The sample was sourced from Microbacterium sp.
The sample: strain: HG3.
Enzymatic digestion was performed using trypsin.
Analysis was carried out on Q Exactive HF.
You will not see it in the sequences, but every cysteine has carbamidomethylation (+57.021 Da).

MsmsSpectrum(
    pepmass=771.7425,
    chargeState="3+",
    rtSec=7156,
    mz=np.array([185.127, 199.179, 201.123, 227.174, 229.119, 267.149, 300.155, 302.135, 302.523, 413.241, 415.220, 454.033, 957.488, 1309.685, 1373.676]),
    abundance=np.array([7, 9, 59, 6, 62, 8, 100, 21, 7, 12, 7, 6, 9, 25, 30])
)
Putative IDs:
#1 DLALLSDVLPTAFHGLM[Oxidation]EAGVK, low
What each peak is: 300.155 [b3], 229.119 [b2], 201.123 [a2], 1373.676 [y13], 1309.685 [y13-64], 302.135 [int SDV], 413.241 [b4], 199.179 [int LL-28], 957.488 [y9], 185.127 [int LA], 415.220 [int LSDV], 227.174 [int LL]